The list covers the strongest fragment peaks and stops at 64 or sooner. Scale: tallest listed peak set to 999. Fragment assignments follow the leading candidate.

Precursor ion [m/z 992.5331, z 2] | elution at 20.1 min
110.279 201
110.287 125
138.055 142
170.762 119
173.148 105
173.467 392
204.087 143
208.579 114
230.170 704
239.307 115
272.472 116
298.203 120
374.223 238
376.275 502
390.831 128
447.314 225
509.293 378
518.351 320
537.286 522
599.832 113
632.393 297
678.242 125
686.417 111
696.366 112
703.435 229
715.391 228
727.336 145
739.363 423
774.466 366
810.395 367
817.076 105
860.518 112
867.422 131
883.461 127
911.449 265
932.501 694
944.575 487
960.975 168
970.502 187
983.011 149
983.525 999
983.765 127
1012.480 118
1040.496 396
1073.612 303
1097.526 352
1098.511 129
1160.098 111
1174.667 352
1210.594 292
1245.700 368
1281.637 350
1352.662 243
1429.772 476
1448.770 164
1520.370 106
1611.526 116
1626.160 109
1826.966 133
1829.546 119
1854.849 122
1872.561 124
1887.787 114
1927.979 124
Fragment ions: 376.275 y(1) +K(tmt); 447.314 y(2) +A; 518.351 y(3) +A; 632.393 y(4) +N; 703.435 y(5) +A; 774.466 y(6) +A; 944.575 y(8) +GL; 1073.612 y(9) +E; 1174.667 y(10) +T; 1245.700 y(11) +A; 374.223 b(2) +(tmt)-GS; 537.286 b(3) +Y; 739.363 b(4) +W(ox); 810.395 b(5) +A; 911.449 b(6) +T; 1040.496 b(7) +E; 1097.526 b(8) +G; 1210.594 b(9) +L; 1281.637 b(10) +A; 1352.662 b(11) +A; 1429.772 y(12)-H2O; 715.391 y(12)-H2O²⁺; 509.293 a(3); 983.525 precursor-H2O²⁺; 230.170 whole tag
Top candidate: (tmt)-GSYW(ox)ATEGLAANAAK(tmt)
Est. probability: 0.90
Modified residues: a TMT 6/10/11-plex tag on the N-terminus, oxidation on W4 and a TMT 6/10/11-plex tag on K15 | Chemical formula: C83[13C]8H140N20[15N]2O27 | Mass error: +2.5 ppm | Bonds covered: 13 of 14 | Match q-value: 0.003 | Protein match: Hydroxyproline-rich cell wall protein (CHLRE_16g693500v5, A0A2K3CSG2) | Location: 79-93 | Protein's organism: Chlamydomonas reinhardtii

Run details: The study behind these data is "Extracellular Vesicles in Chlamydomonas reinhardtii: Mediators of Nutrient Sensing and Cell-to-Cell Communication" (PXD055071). This one is from Chlamydomonas reinhardtii. Sample details: material: extracellular vesicles from culture medium. The sample was digested using trypsin. Mass spectrometer Orbitrap Fusion, fragmentation HCD.